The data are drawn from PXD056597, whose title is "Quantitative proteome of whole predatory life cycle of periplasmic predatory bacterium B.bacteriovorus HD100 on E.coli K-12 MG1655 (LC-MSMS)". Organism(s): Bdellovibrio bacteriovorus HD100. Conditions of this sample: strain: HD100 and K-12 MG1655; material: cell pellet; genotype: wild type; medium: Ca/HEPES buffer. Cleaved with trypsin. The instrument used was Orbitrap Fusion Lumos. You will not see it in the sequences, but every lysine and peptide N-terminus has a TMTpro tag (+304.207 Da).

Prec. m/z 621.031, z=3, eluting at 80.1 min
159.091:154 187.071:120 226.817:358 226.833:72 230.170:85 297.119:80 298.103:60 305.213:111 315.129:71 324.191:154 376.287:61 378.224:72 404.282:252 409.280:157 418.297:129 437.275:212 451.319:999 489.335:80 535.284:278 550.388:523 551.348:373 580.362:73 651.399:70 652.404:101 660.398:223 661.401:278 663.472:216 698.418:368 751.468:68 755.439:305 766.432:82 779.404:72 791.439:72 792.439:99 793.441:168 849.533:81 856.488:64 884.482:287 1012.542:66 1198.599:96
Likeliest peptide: VFFGEQGELVK
Est. probability: 0.99
Modified residues: only the fixed ones | Elemental formula: C75[13C]14H139N15[15N]4O23 | Calculated monoisotopic mass: 1860.0642 Da | Order taken from the database: G7-E8
Ions assigned:
187.071	int GE
297.119	int GEQ-H2O
305.213	cleaved tag
315.129	int GEQ
376.287	a1
404.282	b1
451.319	y1
550.388	y2
551.348	b2
663.472	y3
698.418	b3
755.439	b4
849.533	y5
856.488	a5
884.482	b5
1012.542	b6
1198.599	b8